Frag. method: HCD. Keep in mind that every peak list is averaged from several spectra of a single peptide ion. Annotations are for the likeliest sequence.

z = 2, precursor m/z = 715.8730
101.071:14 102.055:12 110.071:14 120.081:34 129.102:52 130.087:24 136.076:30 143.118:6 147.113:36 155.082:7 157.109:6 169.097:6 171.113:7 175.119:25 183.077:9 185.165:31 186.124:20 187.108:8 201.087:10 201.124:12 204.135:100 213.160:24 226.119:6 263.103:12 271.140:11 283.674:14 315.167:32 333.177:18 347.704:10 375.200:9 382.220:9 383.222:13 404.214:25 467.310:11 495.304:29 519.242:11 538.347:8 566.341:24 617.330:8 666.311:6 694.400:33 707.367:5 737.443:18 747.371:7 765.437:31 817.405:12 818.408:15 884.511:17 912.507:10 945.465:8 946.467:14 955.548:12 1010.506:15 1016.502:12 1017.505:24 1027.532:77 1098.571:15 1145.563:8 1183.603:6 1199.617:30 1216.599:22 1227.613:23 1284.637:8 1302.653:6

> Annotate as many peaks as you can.
mz,ion
204.135,y(2)
1027.532,b(10)
129.102,y(1)-H2O
147.113,y(1)
120.081,imm F
694.400,b(7)
315.167,y(3)-H2O
765.437,b(8)
1199.617,y(12)-H2O
495.304,b(5)
404.214,y(4)
130.087,y(1)-NH3
566.341,b(6)
1227.613,b(12)
186.124,y(2)-H2O
333.177,y(3)
737.443,a(8)
884.511,a(9)
1098.571,b(11)
1010.506,b(10)-NH3
101.071,imm Q
383.222,b(8)^2
263.103,internal FD
102.055,imm E
467.310,a(5)
271.140,internal AQA
519.242,y(5)
347.704,b(7)^2
912.507,b(9)
201.087,internal AE
183.077,internal AE-H2O
382.220,b(4)
1284.637,b(13)
187.108,y(2)-NH3
538.347,a(6)
155.082,internal GP
666.311,y(6)
169.097,internal PA
226.119,internal GPA
707.367,parent-NH3^2

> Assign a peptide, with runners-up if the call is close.
RGPAIAQAFDAEGK, almost certain, 99%

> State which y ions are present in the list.
y1, y2, y3, y4, y5 and y6.

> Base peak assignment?
mz=204.135; ion=y(2); description=the last 2 residues (GK), charge 1+